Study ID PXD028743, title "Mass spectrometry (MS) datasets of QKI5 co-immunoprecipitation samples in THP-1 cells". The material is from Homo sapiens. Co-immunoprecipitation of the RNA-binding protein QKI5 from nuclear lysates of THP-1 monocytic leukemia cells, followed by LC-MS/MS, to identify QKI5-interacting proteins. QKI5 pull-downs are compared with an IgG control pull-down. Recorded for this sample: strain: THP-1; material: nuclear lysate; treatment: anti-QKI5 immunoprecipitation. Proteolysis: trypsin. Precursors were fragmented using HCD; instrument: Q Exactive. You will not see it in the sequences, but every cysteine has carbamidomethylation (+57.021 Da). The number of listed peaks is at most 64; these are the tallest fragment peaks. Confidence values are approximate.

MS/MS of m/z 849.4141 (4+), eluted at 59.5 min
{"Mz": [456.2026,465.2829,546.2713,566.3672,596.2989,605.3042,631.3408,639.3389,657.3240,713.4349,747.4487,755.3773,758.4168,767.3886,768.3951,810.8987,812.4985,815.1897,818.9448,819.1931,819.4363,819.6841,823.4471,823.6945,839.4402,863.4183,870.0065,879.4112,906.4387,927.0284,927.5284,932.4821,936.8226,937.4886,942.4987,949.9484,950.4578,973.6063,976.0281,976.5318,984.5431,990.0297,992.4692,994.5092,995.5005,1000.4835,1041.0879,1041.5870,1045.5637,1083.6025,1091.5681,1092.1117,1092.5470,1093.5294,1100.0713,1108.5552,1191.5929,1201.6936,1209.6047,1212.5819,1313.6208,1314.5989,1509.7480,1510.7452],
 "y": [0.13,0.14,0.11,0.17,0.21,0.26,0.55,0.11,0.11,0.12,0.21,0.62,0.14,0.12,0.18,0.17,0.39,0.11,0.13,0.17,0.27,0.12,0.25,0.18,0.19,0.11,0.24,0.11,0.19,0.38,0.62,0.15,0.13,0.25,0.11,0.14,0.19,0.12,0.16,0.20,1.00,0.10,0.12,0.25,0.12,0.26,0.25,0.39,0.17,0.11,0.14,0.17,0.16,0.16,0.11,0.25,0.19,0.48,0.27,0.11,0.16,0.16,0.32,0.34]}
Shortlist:
* Q[Deamidated]SSGLYSLSSVVSVTSSSQPVTCNVAHPATNTK (prob. 0.65)
* QSSGLYSLSSVVSVTSSSQPVTCNVAHPATNTK with an M+1 precursor (prob. 0.15)
Ions assigned (first sequence): 631.3408 -> y6, 768.3951 -> y7, 839.4402 -> y8, 1212.5819 -> y11, 1313.6208 -> y12, 657.3240 -> y12(2+), 1509.7480 -> y14, 755.3773 -> y14(2+), 906.4387 -> y17(2+), 949.9484 -> y18(2+), 1000.4835 -> y19(2+), 1093.5294 -> y21(2+), 1209.6047 -> b12, 810.8987 -> y15-17(2+), 456.2026 -> b5-18, 1191.5929 -> b12-18, 950.4578 -> y18(2+) 13C, 1510.7452 -> y14 13C